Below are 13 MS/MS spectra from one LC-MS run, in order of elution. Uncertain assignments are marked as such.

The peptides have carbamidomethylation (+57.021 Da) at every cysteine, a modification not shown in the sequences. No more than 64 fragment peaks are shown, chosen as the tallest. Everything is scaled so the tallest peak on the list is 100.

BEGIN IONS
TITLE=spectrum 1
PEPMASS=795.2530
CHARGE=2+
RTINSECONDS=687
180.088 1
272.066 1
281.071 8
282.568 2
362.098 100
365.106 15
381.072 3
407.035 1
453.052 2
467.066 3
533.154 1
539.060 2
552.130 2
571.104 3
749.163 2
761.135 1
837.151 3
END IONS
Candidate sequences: no reliable match

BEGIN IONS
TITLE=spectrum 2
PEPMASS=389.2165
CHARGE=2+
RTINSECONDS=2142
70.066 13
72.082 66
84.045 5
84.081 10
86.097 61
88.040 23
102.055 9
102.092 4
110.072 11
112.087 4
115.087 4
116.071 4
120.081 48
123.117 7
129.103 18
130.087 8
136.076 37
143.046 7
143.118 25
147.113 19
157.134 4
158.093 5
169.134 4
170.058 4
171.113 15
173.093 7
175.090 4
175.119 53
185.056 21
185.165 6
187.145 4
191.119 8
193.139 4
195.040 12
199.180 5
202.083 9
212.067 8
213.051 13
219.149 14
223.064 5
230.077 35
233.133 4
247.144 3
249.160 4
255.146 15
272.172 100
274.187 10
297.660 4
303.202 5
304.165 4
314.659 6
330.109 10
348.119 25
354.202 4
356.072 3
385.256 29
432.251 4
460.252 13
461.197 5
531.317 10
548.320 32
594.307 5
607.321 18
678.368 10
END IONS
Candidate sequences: {"VAFGEVR": "65%", "something unlisted": "35%"}
Ion assignments:
imm V 72.082
imm E-H2O 84.045
imm E 102.055
imm R-NH3 112.087
imm F 120.081
a2 143.118
y1-NH3 158.093
b2 171.113
y1 175.119
y2 274.187
y5 2+ 304.165
y4 460.252
y5 607.321

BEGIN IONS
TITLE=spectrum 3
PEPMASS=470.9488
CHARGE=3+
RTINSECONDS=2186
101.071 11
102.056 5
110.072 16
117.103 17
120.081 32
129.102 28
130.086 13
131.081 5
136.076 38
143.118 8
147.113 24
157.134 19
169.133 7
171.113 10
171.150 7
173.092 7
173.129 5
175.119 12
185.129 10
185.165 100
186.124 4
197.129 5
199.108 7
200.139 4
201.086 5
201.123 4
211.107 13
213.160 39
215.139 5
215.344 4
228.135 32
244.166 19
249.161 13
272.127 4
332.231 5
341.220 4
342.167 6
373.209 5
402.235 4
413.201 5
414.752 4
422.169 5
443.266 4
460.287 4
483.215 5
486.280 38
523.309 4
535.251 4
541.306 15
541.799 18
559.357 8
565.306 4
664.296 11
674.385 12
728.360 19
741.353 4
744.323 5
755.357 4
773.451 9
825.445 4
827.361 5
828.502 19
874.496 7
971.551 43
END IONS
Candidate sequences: unknown

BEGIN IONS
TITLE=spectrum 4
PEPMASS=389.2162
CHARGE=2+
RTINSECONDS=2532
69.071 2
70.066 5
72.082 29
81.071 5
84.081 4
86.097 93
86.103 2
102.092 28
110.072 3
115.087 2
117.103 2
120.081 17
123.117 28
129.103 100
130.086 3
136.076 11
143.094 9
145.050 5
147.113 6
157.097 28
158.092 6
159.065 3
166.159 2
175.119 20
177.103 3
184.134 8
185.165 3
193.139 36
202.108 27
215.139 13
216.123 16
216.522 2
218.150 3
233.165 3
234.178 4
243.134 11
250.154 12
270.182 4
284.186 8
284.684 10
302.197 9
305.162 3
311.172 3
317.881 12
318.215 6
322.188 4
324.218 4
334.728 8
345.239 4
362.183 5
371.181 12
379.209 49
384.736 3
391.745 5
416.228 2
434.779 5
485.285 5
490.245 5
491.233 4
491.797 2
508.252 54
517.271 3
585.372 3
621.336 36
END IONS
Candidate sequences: {"GVIEGFR": "85%", "something unlisted": "15%"}
Ion assignments:
imm V 72.082
imm L/I 86.097
imm F 120.081
a2 129.103
b2 157.097
y1-NH3 158.092
y1 175.119
int(IE-CO) 215.139
int(IE) 243.134
b3 270.182
y2-NH3 305.162
y5 2+ 311.172
y2 322.188
y3-NH3 362.183
y3 379.209
y4-H2O 490.245
y4 508.252
y5 621.336

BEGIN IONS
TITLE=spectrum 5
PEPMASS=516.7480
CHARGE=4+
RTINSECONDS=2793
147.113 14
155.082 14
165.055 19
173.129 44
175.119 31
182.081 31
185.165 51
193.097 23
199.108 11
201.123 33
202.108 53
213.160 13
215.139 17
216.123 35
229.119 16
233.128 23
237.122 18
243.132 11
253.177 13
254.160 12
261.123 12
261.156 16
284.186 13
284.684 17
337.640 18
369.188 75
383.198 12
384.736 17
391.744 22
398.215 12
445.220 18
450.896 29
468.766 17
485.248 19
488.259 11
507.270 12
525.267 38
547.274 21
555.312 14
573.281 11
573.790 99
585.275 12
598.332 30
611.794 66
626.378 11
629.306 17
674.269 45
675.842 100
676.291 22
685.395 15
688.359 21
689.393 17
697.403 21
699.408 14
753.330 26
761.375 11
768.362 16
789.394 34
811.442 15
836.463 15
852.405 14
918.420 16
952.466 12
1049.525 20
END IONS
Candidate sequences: unassigned

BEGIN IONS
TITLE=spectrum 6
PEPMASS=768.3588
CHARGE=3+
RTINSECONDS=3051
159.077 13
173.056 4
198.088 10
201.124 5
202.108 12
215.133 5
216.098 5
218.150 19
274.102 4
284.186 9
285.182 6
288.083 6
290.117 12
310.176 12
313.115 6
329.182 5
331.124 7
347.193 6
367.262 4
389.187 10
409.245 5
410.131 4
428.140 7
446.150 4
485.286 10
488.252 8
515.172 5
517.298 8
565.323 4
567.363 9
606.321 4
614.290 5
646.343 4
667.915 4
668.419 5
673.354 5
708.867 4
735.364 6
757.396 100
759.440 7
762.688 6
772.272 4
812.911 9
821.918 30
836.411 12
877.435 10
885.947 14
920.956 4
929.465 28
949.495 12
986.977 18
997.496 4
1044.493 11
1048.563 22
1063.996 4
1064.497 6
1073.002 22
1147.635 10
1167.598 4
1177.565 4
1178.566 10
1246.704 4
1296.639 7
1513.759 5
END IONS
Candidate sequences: no confident match
Some peaks fit a peptide that may have been co-isolated: AAM(ox)VVVLTETGTTAR (2+), giving b3 290.117, b4 389.187, b5 488.252, y6 606.321, y7 735.364, y8 836.411, y9 949.495, y10 1048.563, y11 1147.635, y12 1246.704

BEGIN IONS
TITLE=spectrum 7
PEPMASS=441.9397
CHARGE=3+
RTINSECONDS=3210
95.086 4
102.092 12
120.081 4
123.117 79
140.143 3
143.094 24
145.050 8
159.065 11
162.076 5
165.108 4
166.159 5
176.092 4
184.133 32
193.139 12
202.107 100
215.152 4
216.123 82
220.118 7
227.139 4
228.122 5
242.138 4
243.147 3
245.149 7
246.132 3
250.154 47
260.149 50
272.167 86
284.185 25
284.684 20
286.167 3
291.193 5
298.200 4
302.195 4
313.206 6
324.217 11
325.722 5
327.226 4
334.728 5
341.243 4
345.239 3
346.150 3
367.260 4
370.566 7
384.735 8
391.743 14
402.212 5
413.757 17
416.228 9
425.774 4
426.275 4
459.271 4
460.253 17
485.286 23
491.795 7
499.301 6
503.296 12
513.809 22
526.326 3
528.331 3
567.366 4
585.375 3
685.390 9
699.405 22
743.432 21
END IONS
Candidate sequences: no reliable match

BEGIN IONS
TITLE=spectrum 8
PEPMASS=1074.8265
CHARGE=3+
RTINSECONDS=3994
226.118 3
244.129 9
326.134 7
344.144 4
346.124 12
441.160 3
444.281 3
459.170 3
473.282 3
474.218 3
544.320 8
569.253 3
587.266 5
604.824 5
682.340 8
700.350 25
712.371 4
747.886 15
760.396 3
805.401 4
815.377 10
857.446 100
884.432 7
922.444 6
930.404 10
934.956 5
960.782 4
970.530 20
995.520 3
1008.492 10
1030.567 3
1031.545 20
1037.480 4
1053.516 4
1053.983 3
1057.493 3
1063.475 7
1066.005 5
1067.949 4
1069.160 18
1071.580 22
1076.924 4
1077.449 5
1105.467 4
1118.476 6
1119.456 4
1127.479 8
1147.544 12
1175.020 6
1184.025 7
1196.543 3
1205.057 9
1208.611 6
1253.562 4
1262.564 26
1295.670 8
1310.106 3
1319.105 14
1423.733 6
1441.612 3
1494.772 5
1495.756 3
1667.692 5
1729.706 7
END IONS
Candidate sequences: not identified

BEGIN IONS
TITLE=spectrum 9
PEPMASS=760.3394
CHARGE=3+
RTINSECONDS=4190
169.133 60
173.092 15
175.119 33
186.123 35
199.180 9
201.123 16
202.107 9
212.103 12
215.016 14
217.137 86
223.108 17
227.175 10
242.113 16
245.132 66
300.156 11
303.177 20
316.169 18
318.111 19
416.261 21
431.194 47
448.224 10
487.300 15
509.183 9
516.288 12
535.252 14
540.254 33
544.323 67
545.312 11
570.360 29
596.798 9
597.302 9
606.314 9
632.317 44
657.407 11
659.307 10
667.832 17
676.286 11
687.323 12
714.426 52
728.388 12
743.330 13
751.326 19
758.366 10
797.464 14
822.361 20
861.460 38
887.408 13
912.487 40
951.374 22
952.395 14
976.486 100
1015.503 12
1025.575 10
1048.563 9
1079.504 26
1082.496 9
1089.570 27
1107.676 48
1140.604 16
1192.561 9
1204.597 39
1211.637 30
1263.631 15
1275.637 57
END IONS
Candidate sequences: unknown

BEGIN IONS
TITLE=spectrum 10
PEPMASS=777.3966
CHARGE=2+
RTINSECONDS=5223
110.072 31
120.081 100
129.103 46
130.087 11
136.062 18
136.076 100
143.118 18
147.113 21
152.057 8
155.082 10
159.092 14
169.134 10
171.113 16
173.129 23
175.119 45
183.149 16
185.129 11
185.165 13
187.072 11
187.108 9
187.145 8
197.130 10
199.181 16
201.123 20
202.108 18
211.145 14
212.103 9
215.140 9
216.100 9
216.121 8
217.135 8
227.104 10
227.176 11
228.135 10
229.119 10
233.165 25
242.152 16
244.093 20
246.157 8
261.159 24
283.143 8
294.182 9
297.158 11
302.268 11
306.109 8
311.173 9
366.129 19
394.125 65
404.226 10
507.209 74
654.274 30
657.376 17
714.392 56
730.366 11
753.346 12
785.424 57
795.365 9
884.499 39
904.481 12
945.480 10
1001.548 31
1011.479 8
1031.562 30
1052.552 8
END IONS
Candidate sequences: unidentified

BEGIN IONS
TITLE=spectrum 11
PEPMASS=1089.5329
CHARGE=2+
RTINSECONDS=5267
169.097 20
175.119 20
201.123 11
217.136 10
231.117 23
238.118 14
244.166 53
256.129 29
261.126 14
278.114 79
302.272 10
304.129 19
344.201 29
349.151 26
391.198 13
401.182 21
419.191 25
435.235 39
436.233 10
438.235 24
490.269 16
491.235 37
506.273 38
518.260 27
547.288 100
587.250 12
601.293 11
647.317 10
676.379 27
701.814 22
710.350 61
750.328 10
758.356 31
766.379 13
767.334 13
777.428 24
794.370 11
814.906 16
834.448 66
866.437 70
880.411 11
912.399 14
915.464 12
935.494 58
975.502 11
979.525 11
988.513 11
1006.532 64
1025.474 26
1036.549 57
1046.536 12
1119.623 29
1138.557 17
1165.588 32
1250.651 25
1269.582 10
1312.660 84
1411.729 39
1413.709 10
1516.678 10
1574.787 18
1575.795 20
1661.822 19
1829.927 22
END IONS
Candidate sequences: unidentified

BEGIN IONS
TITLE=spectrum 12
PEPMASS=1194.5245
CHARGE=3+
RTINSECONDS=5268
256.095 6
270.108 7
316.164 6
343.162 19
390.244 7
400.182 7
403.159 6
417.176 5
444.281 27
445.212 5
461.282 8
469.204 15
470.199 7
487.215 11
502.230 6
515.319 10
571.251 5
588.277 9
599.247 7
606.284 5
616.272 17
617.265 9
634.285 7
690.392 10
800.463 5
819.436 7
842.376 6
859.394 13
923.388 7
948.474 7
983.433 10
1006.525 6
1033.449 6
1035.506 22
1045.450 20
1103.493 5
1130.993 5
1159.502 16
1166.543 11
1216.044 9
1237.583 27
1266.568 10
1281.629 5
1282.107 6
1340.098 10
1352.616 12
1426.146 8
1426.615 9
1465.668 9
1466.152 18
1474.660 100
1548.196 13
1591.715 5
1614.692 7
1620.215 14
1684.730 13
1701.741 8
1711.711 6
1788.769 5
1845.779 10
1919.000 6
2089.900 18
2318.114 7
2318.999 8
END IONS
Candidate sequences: no peptide assigned

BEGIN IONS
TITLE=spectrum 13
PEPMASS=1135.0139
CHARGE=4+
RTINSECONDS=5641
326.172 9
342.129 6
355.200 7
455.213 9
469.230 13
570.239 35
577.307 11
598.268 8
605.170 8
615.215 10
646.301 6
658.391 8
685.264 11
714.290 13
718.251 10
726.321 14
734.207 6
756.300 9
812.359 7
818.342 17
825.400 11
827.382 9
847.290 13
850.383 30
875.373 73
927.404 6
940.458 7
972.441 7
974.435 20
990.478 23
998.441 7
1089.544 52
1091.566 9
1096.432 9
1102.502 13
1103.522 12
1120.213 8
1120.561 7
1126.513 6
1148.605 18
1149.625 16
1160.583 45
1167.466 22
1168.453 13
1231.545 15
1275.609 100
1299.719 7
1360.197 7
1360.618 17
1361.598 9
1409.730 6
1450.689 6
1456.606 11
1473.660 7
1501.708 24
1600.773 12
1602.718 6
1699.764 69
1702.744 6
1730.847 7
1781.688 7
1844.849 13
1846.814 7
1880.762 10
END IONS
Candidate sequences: unknown

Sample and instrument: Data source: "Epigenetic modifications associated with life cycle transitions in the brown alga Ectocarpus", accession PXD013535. Material from Ectocarpus siliculosus was analysed. Conditions of this sample: strain: Ec32; material: histones from isolated nuclei; extract: acid-extracted histones, SDS-PAGE gel band, protease digest. Proteins were subjected to digestion with trypsin. Fragmentation was carried out by HCD, with Q Exactive HF-X as the instrument.